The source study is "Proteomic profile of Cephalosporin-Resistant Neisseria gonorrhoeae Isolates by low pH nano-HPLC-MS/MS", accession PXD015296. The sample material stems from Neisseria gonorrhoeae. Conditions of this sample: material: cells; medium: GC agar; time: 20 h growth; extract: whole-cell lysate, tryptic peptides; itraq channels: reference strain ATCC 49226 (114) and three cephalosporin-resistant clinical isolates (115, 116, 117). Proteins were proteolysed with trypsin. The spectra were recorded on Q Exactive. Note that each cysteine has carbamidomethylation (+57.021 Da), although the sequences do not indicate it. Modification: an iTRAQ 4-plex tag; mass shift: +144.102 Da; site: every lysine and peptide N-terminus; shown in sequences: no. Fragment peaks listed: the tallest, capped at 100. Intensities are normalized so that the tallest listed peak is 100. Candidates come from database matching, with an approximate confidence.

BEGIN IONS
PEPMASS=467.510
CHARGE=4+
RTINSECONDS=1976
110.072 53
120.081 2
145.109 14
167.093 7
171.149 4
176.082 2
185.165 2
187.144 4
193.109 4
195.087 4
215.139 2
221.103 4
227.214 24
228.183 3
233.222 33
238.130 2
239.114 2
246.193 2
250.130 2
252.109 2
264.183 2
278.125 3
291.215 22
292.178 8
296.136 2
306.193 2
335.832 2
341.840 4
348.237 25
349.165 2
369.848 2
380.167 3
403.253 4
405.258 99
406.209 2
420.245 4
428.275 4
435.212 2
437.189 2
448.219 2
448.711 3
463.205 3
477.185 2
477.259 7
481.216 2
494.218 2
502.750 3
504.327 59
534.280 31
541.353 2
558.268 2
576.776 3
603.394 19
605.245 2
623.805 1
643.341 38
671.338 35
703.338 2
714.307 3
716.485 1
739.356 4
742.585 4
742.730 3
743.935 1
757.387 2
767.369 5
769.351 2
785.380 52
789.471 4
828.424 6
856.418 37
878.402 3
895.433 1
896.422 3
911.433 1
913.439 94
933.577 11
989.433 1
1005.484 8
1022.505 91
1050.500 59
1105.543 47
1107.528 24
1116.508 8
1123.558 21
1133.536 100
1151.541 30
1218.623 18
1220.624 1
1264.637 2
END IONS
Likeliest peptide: FQGGHNAGHTLVVGGK
P(correct): 99%
Lower-ranked matches: none in contention
Modifications: only the fixed ones
Formula: C77[13C]6H131N25[15N]2O22
Intensity explained: 78%
Bonds covered: 14 of 15
Protein's organism: Neisseria gonorrhoeae
Measured neutral mass: 1866.011 Da
Fragment assignments: 1133.536 b10-H2O, 405.258 y3, 913.439 b8, 1022.505 a9, 504.327 y4, 1050.500 b9, 110.072 imm(H), 785.380 b6, 643.341 a5, 856.418 b7, 671.338 b5, 534.280 b4, 1151.541 b10, 348.237 y2, 291.215 y1, 1123.558 a10, 603.394 y5, 145.109 whole tag, 292.178 b1, 167.093 internal GH-CO, 477.259 b3, 828.424 a7, 767.369 b6-H2O, 221.103 internal HT-H2O, 195.087 internal GH, 187.144 internal TL-CO, 448.711 b8-NH3²⁺, 278.125 internal GHT-H2O, 896.422 b8-NH3, 380.167 internal QGGH, 448.219 b8-H2O²⁺, 757.387 a6, 252.109 internal HN, 296.136 internal GHT, 239.114 internal HT, 1264.637 b11, 215.139 internal TL, 120.081 imm(F), 264.183 a1, 716.485 y6, 895.433 b8-H2O